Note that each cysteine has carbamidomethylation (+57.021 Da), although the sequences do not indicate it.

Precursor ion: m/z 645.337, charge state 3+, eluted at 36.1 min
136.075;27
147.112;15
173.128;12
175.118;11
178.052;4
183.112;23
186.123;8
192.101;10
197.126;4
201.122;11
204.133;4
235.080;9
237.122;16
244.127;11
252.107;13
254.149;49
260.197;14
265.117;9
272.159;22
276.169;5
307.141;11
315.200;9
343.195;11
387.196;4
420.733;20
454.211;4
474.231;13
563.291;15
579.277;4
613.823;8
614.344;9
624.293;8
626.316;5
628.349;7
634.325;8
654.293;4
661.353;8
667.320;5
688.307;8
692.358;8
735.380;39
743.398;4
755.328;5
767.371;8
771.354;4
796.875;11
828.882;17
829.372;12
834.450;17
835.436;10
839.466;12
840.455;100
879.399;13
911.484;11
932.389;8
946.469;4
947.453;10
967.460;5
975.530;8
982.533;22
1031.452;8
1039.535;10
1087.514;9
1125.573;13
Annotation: y1 +R 175.118; y5 634.325; y6 +T 735.380; y7 +V 834.450; y10 +PGH 1125.573; y10(2+) 563.291; y12(2+) +PV 661.353; y15(2+) +YGK 835.436; b2 +YT 265.117; b9-17 946.469; a2 237.122; internal-VPG 254.149; imm Y 136.075
Assignment: YTYGKPVPGHVTVSICR (confidence 90%)
Modifications: only the fixed ones | Formula: C87H136N24O24S | Share of listed intensity explained: 28% | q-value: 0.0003 | Species: Homo sapiens | Specificity: one end was not made by the enzyme | Residues whose order the peaks leave open: Y1-T2, Y3-K5, P6-V7, P8-H10, V13-C16

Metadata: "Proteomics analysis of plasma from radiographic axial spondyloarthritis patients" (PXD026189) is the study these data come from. Taxon: Homo sapiens. Sample details: material: depleted plasma; treatment: adalimumab; clinical group: axial spondyloarthritis, non-responder. Proteolysis: trypsin. Mass spectrometer: Q Exactive HF.